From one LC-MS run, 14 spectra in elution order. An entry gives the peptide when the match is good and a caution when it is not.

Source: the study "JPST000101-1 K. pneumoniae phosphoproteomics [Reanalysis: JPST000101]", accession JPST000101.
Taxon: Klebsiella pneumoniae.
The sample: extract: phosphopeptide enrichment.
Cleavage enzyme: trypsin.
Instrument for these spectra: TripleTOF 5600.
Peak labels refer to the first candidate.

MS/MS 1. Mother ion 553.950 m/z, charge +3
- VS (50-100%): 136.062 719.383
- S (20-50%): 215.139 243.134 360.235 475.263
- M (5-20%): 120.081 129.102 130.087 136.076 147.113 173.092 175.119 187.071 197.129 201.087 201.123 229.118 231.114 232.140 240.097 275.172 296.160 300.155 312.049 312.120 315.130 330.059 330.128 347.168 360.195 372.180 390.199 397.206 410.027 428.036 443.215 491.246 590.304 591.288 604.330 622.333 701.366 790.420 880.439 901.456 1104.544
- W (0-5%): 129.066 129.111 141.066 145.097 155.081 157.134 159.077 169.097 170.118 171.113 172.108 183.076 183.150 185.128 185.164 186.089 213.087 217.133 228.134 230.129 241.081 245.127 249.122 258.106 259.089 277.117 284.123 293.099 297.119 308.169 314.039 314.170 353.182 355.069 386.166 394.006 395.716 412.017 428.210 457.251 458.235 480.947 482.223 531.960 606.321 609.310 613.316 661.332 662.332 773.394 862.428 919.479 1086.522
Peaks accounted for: 147.113 = y1 +K, 360.235 = y3 +GR, 475.263 = y4 +N(deam), 622.333 = y5 +F, 719.383 = y6 +P, 360.195 = y6++, 790.420 = y7 +A, 395.716 = y7++, 1104.544 = y10 +GEQ, 609.310 = y11++ +L, 243.134 = b2 +IE, 372.180 = b3 +E, 443.215 = b4 +A, 613.316 = b6 +LG, 129.102 = y1-H2O, 130.087 = y1-NH3, 172.108 = y3-NH3++, 457.251 = y4-H2O, 458.235 = y4-NH3, 773.394 = y7-NH3, 901.456 = y8-NH3, 1086.522 = y10-H2O, 215.139 = a2, 296.160 = internal EAL-H2O, 297.119 = internal GEQ-H2O, 300.155 = internal LGE, 312.120 = internal EEA-H2O, 314.170 = internal EAL, 315.130 = internal GEQ, 330.128 = internal EEA, 386.166 = internal GEQA, 120.081 = imm(F)
Top hit: IEEALGEQAPFN(deam)GRK
Assignment confidence: 99%
Not ruled out: none
PTMs: deamidation on N12
Monoisotopic mass: 1658.8264 Da
Cleavages seen: 11 of 14
Source protein: Enolase (eno, A6TD53)

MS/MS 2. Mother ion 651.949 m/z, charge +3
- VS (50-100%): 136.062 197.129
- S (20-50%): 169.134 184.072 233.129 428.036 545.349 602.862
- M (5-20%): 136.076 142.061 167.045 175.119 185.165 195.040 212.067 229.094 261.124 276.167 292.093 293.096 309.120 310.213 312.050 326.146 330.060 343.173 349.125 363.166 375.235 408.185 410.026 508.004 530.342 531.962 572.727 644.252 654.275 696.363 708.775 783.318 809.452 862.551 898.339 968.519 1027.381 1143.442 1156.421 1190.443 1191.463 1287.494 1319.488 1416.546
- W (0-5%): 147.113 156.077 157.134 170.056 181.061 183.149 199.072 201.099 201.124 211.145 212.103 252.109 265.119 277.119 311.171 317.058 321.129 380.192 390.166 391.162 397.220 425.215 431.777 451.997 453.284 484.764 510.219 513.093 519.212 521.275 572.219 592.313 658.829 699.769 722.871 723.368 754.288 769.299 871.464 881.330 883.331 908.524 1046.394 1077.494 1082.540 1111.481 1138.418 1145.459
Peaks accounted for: 175.119 = y1 +R, 276.167 = y2 +T, 375.235 = y3 +V, 783.318 = y4 +C(gsh), 898.339 = y5 +D, 1027.381 = y6 +E, 1156.421 = y7 +E, 1319.488 = y8 +Y, 1416.546 = y9 +P, 708.775 = y9++, 229.094 = b2 +NN, 326.146 = b3 +P, 425.215 = b4 +V, 1138.418 = y7-H2O, 699.769 = y9-H2O++, 212.067 = b2-NH3, 309.120 = b3-NH3, 408.185 = b4-NH3, 521.275 = b5-NH3, 201.099 = a2, 397.220 = a4, 310.213 = internal PVI, 311.171 = internal NPV, 390.166 = internal PYE, 519.212 = internal PYEE, 136.076 = imm(Y)
Top hit: NNPVIPYEEDC(gsh)VTR
Assignment confidence: 90%
Not ruled out: none
PTMs: glutathionylation on C11
Monoisotopic mass: 1952.8244 Da
Cleavages seen: 12 of 13

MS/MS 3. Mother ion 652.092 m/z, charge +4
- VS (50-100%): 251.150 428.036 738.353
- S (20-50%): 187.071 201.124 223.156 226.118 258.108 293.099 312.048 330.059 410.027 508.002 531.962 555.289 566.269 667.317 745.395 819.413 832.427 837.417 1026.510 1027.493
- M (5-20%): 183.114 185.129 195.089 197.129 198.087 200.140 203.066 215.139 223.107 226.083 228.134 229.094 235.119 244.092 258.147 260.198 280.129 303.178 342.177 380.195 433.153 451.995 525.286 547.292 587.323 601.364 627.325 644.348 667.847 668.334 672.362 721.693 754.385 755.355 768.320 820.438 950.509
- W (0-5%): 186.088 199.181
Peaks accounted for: 566.269 = y4, 667.317 = y5 +T, 738.353 = y6 +A, 837.417 = y7 +V, 950.509 = y8 +L, 251.150 = b2 +HL, 555.289 = b10++, 667.847 = b12++ +PQ, 819.413 = y7-H2O, 223.156 = a2
Top hit: HLTFNGKPVDPQATFLVATNNYR at M+2
Assignment confidence: 85%
Not ruled out: none
PTMs: none
Monoisotopic mass: 2602.3292 Da
Cleavages seen: 8 of 22

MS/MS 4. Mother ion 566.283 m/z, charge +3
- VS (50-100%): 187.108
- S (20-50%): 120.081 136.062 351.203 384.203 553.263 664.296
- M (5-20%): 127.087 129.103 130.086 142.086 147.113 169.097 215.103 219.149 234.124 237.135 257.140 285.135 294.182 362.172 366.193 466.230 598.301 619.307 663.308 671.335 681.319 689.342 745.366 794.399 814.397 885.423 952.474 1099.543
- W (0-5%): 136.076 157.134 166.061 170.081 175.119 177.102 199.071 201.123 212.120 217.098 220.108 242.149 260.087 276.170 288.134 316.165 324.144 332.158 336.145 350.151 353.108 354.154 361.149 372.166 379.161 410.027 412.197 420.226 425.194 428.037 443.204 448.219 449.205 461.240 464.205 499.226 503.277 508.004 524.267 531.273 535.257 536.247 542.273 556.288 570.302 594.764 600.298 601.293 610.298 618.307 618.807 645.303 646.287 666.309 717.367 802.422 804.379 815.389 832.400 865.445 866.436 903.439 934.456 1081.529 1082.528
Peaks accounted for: 147.113 = y1 +K, 294.182 = y2 +F, 351.203 = y3 +G, 466.230 = y4 +N(deam), 553.263 = y5 +S, 681.319 = y6 +Q, 794.399 = y7 +I, 865.445 = y8 +A, 952.474 = y9 +S, 1099.543 = y10 +F, 618.807 = y11++ +H, 215.103 = b2 +DV, 362.172 = b3 +F, 461.240 = b4 +V, 598.301 = b5 +H, 745.366 = b6 +F, 832.400 = b7 +S, 903.439 = b8 +A, 129.103 = y1-H2O, 130.086 = y1-NH3, 276.170 = y2-H2O, 448.219 = y4-H2O, 449.205 = y4-NH3, 535.257 = y5-H2O, 663.308 = y6-H2O, 664.296 = y6-NH3, 332.158 = y6-H2O++, 934.456 = y9-H2O, 1081.529 = y10-H2O, 885.423 = b8-H2O, 187.108 = a2, 570.302 = a5, 237.135 = internal VH, 242.149 = internal IQ, 257.140 = internal HF-CO, 260.087 = internal SN(deam)G, 285.135 = internal HF, 354.154 = internal HFS-H2O, 372.166 = internal HFS, 384.203 = internal FVH, 443.204 = internal HFSA, 531.273 = internal FVHF, 120.081 = imm(F), 619.307 = y11++ iso1, 1082.528 = y10-H2O iso1
Top hit: DVFVHFSAIQSN(deam)GFK
Assignment confidence: 99%
Not ruled out: none
PTMs: deamidation on N12
Monoisotopic mass: 1695.8257 Da
Cleavages seen: 13 of 14
Source protein: Cold shock-like protein CspE (cspE, A0A1V7DE82)

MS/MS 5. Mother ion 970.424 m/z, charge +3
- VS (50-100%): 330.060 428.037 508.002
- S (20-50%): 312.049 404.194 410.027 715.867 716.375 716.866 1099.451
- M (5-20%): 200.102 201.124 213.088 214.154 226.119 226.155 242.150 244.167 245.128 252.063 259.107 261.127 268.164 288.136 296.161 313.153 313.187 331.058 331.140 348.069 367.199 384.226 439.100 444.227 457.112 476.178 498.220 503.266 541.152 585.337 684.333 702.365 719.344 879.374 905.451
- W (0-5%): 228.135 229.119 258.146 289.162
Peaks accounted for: 244.167 = y2 +PK, 404.194 = y3 +C(cam), 503.266 = y4 +V, 719.344 = y6 +SE, 879.374 = y7 +C(cam), 1099.451 = y9 +GY, 331.140 = b3 +MAQ, 444.227 = b4 +L, 226.155 = y2-H2O
Top hit: MAQLNGQN(deam)GVWTC(cam)TFVGYC(cam)SEVC(cam)PK at M+2
Assignment confidence: 45%
Not ruled out: MAQLN(deam)GQNGVWTC(cam)TFVGYC(cam)SEVC(cam)PK at M+2 - 40%

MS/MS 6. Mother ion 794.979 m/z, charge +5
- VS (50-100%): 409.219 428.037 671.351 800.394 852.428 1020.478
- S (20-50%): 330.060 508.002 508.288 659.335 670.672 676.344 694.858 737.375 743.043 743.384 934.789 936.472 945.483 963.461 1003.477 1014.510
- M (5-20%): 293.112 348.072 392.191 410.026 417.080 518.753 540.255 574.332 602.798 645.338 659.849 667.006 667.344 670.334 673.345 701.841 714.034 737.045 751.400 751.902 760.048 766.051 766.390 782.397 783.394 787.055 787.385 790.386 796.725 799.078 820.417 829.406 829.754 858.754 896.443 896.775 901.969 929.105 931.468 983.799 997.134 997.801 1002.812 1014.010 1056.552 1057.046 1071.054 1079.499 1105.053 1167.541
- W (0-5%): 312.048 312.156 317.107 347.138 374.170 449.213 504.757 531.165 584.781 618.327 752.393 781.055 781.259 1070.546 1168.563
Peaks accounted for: 409.219 = y3 +FSR, 508.288 = y4 +V, 671.351 = y5 +Y, 800.394 = y6 +E, 963.461 = y7 +Y, 1020.478 = y8 +G, 1167.541 = y9 +F, 449.213 = b3 +YRE, 518.753 = b8++, 602.798 = b10++ +PA, 659.335 = b11++ +I, 694.858 = b12++ +A, 751.400 = b13++ +I, 852.428 = b15++ +SD, 901.969 = b16++ +V, 945.483 = b17++ +S, 1014.010 = b18++ +H, 676.344 = b18+++, 1070.546 = b19++ +L, 714.034 = b19+++, 743.043 = b20+++ +S, 829.406 = b22+++ +C(cam)V, 896.443 = b24+++ +SN, 934.789 = b25+++ +D, 983.799 = b26+++ +F, 1002.812 = b27+++ +G, 392.191 = y3-NH3, 782.397 = y6-H2O, 936.472 = b17-H2O++, 1105.053 = b20-H2O++, 293.112 = internal YE, 317.107 = internal SND, 347.138 = internal SC(cam)V, 743.384 = b20+++ iso1, 751.902 = b13++ iso1, 783.394 = y6-H2O iso1, 896.775 = b24+++ iso1, 1014.510 = b18++ iso1, 1071.054 = b19++ iso1
Top hit: YRENRPGYPAIAISDVSHLSC(cam)VSNDFGYEYVFSR at M+2
Assignment confidence: 80%
Not ruled out: YRENRPGYPAIAISDVSHLSC(cam)VSN(deam)DFGYEYVFSR at M+1 - 20%
Source protein: Phosphoheptose isomerase (gmhA, A6T518)

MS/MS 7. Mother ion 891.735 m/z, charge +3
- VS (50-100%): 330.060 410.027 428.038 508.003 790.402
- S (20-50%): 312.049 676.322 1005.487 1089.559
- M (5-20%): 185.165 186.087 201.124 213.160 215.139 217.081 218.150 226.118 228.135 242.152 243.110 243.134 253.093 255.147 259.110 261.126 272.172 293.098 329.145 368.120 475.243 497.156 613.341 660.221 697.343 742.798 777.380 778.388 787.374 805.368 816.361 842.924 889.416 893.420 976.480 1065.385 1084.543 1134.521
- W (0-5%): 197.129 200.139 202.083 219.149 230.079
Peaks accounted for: 475.243 = y3 +HYR, 790.402 = y6 +PAF, 976.480 = y7 +W, 1089.559 = y8 +L, 253.093 = b2 +DH, 368.120 = b3 +D, 497.156 = b4 +E, 660.221 = b5 +Y, 1065.385 = b8 +YNQ, 742.798 = b12++, 676.322 = y5-NH3
Top hit: DHDEYYNQFSNAVLWPAFHYR at M+1
Assignment confidence: 80%
Not ruled out: DHDEYYNQFSN(deam)AVLWPAFHYR - 15%
Source protein: Trehalose-6-phosphate synthase (otsA, A6TB47)

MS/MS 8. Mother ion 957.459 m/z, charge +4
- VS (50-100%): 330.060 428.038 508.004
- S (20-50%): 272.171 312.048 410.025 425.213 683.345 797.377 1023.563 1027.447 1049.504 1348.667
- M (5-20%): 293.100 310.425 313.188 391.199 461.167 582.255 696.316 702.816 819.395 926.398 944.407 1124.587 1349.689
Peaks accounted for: 425.213 = y3 +YSR, 797.377 = y7, 1023.563 = y9 +LL, 1124.587 = y10 +T, 1348.667 = y12 +SH, 582.255 = b5, 944.407 = b8 +NTF, 926.398 = b8-H2O, 1027.447 = b9-H2O
Top hit: SDEHLNTFTVDTQLQSDFATGAVSHTLLTGVDYSR at M+1
Assignment confidence: 45%
Not ruled out: SDEHLNTFTVDTQ(deam)LQSDFATGAVSHTLLTGVDYSR - 5%; SDEHLNTFTVDTQLQ(deam)SDFATGAVSHTLLTGVDYSR - 5%

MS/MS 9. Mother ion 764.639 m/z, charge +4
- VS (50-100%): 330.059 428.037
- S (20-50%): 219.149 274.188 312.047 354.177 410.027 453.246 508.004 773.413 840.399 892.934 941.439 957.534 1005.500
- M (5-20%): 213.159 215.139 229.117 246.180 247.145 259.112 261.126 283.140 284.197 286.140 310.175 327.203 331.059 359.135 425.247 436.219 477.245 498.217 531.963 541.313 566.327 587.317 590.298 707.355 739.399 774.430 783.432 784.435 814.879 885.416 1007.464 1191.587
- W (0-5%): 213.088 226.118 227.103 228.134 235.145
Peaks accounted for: 246.180 = y2 +VK, 477.245 = y4 +AC(cam), 354.177 = y6++ +TE, 1005.500 = y10, 1191.587 = y11 +W, 814.879 = y15++, 892.934 = y17++ +GV, 247.145 = b2 +FV, 219.149 = a2
Top hit: FVPGQAVILTGWGVGENHWGGLATEAC(cam)VK at M+2
Assignment confidence: 85%
Not ruled out: none
PTMs: carbamidomethylation on C27
Monoisotopic mass: 3052.5229 Da
Cleavages seen: 8 of 28

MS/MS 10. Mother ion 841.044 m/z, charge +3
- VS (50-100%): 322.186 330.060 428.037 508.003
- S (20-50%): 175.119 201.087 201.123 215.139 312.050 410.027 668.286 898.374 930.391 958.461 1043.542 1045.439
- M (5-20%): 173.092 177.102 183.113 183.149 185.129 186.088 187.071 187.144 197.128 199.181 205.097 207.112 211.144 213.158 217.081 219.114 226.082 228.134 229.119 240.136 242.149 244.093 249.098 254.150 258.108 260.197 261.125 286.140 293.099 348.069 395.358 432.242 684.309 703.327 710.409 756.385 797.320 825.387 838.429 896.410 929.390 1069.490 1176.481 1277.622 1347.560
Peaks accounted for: 175.119 = y1 +R, 322.186 = y2 +F, 219.114 = y3++ +D, 668.286 = y5 +C(cam)A, 797.320 = y6 +E, 898.374 = y7 +T, 1045.439 = y8 +F, 1176.481 = y9 +M, 1347.560 = y11 +GN, 249.098 = b2-NH3, 261.125 = b5-H2O++, 684.309 = b6-H2O, 929.390 = b8-H2O, 930.391 = b8-NH3
Top hit: QHATTYMNILGNMFTEC(cam)ADFR at M+1
Assignment confidence: 90%
Not ruled out: none
PTMs: carbamidomethylation on C17
Monoisotopic mass: 2519.1032 Da
Cleavages seen: 9 of 20

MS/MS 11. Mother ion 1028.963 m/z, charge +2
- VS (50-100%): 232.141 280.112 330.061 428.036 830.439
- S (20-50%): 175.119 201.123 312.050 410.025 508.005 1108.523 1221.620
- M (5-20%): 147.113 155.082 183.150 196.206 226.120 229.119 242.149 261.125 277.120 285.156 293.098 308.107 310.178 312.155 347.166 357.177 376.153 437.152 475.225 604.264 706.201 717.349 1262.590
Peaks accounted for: 175.119 = y1 +R, 232.141 = y2 +G, 347.166 = y3 +N(deam), 475.225 = y4 +Q, 604.264 = y5 +E, 717.349 = y6 +L, 830.439 = y7 +L, 1108.523 = y9 +YD, 1221.620 = y10 +L, 308.107 = b2 +C(cam)F, 437.152 = b3 +E, 706.201 = b6-NH3, 280.112 = a2, 201.123 = internal DL-CO, 229.119 = internal DL, 277.120 = internal FE, 285.156 = internal NGL
Top hit: C(cam)FEDNGLLYDLLEQN(deam)GR
Assignment confidence: 99%
Not ruled out: none
PTMs: carbamidomethylation on C1 and deamidation on N15
Monoisotopic mass: 2055.9208 Da
Cleavages seen: 11 of 16
Source protein: Regulator of ribonuclease activity A (rraA, A6TGB9)

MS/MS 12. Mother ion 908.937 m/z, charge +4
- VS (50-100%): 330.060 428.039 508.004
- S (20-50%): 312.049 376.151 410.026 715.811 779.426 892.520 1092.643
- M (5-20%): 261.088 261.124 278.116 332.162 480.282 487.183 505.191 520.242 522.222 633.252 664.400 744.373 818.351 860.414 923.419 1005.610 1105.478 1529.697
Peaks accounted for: 480.282 = y4, 664.400 = y6 +AL, 779.426 = y7 +D, 892.520 = y8 +L, 1005.610 = y9 +L, 1092.643 = y10 +S, 278.116 = b2 +YN, 261.088 = b2-NH3, 487.183 = b4-NH3, 376.151 = internal PYD, 633.252 = internal PYDEQ
Top hit: YNPEVDTAPHSAFYDVPYDEQTSLLDALGYIK at M+1
Assignment confidence: 60%
Not ruled out: none

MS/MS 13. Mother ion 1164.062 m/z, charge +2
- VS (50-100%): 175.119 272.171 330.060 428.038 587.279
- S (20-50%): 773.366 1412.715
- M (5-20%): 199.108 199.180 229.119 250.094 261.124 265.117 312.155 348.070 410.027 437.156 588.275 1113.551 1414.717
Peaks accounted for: 175.119 = y1 +R, 587.279 = y5, 773.366 = y6 +W, 1412.715 = y12, 199.180 = a2, 229.119 = internal ID
Top hit: LIDDGDDAVAEVLNLWPEADR at M+1
Assignment confidence: 90%
Not ruled out: none
PTMs: none
Monoisotopic mass: 2325.1125 Da
Cleavages seen: 4 of 20
Source protein: Dual-action ribosomal maturation protein DarP (darP, A0A331WJI1)

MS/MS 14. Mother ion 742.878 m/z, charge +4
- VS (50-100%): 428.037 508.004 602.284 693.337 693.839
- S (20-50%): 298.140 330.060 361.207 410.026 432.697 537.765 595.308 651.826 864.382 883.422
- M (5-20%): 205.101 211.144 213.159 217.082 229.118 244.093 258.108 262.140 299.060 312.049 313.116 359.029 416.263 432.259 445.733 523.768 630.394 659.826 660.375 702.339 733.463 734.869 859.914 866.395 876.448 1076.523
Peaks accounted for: 262.140 = y2 +DK, 361.207 = y3 +V, 660.375 = y5 +WI, 876.448 = y7 +SE, 213.159 = b2 +IV, 1076.523 = b11
Top hit: IVPPSASATHDPLEVTVETFSEWIVDK at M+1
Assignment confidence: 60%
Not ruled out: none